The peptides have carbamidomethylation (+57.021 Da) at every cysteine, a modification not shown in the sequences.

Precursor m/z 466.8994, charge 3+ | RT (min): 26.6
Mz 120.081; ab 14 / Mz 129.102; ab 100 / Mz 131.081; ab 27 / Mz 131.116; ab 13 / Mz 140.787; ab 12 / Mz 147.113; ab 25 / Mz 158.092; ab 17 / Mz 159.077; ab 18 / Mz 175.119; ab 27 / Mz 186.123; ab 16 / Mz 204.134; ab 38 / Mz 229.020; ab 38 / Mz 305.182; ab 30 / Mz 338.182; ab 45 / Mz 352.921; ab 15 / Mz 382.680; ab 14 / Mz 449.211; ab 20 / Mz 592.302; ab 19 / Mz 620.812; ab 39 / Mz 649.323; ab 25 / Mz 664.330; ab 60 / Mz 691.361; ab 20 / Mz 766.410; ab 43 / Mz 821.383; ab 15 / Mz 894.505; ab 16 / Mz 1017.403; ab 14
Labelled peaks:
147.113  y1 +K
204.134  y2 +G
305.182  y3 +T
766.410  y8
894.505  y9 +K
592.302  y12++ +SSD
620.812  y13++ +G
664.330  y14++ +S
159.077  b2 +AS
129.102  y1-H2O
186.123  y2-H2O
131.081  a2
120.081  imm. F
Call: ASGSSDKGGSFLTGK
Estimated confidence: 99%
Mass error: -1.6 ppm
Share of listed intensity explained: 62%
Bond coverage: 8 of 14
Measured neutral mass: 1397.676 Da
Order not shown by the fragments: S4-D6, G8-L12

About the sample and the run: Species sampled: Homo sapiens. Recorded for this sample: material: frontal cortex; clinical group: Alzheimer's disease. Protease: trypsin. Recorded with HCD fragmentation (instrument: Orbitrap Eclipse).